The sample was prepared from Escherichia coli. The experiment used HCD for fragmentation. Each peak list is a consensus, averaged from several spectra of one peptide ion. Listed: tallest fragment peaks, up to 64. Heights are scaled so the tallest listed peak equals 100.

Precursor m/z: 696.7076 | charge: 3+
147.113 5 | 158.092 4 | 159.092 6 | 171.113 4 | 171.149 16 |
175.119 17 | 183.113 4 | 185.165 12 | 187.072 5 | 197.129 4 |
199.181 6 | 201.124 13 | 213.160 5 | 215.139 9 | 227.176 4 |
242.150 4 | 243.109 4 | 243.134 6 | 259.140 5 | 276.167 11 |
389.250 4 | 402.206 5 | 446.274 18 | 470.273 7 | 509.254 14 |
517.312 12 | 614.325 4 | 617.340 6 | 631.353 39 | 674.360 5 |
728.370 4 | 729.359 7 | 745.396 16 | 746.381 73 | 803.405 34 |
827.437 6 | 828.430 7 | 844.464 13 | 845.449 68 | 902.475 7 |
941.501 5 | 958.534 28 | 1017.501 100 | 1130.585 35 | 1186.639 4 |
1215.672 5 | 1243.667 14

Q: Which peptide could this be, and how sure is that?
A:
* IRAEFGEVDILVN(deam)NAGITR, 95%

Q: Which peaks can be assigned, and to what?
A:
m/z 1017.501: b9
m/z 746.381: y7
m/z 845.449: y8
m/z 631.353: y6
m/z 1130.585: b10
m/z 803.405: b7
m/z 958.534: y9
m/z 446.274: y4
m/z 175.119: y1
m/z 1243.667: b11
m/z 509.254: b9 2+
m/z 185.165: internal LV-CO
m/z 517.312: y5
m/z 276.167: y2
m/z 215.139: internal IT
m/z 902.475: b8
m/z 470.273: b4
m/z 828.430: y8-NH3
m/z 617.340: b5
m/z 827.437: y8-H2O
m/z 199.181: internal IL-CO
m/z 674.360: b6
m/z 1215.672: a11
m/z 213.160: internal LV
m/z 402.206: b7 2+
m/z 187.072: internal GE
m/z 941.501: y9-NH3
m/z 259.140: y2-NH3
m/z 197.129: internal IT-H2O
m/z 242.150: internal AGI
m/z 728.370: y7-H2O
m/z 614.325: y6-NH3
m/z 389.250: y3
m/z 227.176: internal IL
m/z 171.113: internal GI
m/z 1186.639: y11
m/z 158.092: y1-NH3
m/z 243.109: internal NAG

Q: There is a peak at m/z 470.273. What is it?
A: You are looking at b4 at m/z 470.273, which corresponds to the first 4 residues (IRAE), charge 1+.

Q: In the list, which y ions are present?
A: y1, y2, y3, y4, y5, y6, y7, y8, y9 and y11.